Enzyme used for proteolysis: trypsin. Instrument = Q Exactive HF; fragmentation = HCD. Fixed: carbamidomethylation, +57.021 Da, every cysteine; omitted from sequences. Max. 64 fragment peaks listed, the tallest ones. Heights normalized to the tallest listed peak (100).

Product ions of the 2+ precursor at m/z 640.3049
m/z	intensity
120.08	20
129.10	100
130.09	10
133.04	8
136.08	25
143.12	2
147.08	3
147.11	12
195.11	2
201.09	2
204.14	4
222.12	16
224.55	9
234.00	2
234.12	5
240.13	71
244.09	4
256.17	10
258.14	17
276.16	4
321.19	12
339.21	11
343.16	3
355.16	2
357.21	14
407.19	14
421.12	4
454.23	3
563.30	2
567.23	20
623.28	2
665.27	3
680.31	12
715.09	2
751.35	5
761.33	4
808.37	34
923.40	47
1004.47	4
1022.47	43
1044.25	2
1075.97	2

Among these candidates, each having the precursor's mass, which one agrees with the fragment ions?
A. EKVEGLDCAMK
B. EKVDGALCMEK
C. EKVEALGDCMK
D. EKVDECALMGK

Option B. Compare the matched b and y ions: 5 for A, 12 for B, 5 for C and 7 for D.

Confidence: 99%
Annotated peaks:
mz,ion
147.11,y1
276.16,y2
407.19,y3
567.23,y4
680.31,y5
751.35,y6
808.37,y7
923.40,y8
1022.47,y9
258.14,b2
357.21,b3
1004.47,b9
129.10,y1-18
130.09,y1-17
240.13,b2-18
339.21,b3-18
454.23,b4-18
244.09,internal-DGA
343.16,internal-VDGA
421.12,internal-CME
133.04,imm. C(cam)